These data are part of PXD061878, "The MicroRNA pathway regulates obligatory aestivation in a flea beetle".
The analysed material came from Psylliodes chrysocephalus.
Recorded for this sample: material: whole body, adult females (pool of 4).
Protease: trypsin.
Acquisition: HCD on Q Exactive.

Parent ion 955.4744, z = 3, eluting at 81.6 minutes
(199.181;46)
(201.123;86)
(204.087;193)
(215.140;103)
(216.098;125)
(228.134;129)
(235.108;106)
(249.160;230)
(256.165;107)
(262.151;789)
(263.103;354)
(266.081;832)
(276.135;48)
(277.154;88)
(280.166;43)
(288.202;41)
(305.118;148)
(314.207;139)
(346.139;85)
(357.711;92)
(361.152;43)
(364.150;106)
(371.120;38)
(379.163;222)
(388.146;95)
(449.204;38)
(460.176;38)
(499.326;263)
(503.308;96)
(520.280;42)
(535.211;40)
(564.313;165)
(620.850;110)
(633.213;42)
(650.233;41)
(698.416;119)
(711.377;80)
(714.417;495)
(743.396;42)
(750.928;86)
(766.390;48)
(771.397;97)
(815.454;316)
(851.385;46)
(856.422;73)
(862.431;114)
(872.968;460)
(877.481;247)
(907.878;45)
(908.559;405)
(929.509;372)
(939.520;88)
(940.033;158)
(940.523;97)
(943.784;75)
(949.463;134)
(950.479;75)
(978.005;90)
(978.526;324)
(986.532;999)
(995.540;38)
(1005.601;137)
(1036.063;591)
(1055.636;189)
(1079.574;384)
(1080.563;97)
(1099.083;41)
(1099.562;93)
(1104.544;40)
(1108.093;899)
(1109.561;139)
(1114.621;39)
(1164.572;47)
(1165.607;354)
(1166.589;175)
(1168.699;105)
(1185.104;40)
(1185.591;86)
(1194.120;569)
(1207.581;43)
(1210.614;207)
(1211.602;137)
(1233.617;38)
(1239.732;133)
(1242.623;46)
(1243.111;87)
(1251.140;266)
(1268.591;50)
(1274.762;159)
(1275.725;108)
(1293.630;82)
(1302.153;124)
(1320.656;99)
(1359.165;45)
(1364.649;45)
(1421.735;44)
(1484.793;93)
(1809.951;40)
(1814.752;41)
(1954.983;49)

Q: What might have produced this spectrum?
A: FDTNGDGSVNIDEFLLSIRPPLSDSR (prob. 99%)

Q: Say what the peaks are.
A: 262.151 is y2+ | 771.397 is y7+ | 564.313 is y10++ | 620.850 is y11++ | 750.928 is y13++ | 815.454 is y14++ | 872.968 is y15++ | 929.509 is y16++ | 986.532 is y17++ | 1036.063 is y18++ | 1079.574 is y19++ | 1108.093 is y20++ | 1165.607 is y21++ | 1194.120 is y22++ | 1251.140 is y23++ | 1359.165 is y25++ | 263.103 is b2+ | 364.150 is b3+ | 535.211 is b5+ | 650.233 is b6+ | 1302.153 is b24++ | 978.005 is y17-NH3++ | 1099.083 is y20-H2O++ | 1099.562 is y20-NH3++ | 1185.104 is y22-H2O++ | 1185.591 is y22-NH3++ | 1242.623 is y23-NH3++ | 346.139 is b3-H2O+ | 460.176 is b4-H2O+ | 633.213 is b6-NH3+ | 1293.630 is b24-NH3++ | 235.108 is a2+ | 949.463 is precursor-H2O+++ | 201.123 is internal LS | 216.098 is internal TN | 228.134 is internal NI | 314.207 is internal LLS | 388.146 is internal DTNG

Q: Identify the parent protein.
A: EF-hand domain-containing protein (PSYICH_LOCUS5232, A0A9P0CU40), residues 100 to 125.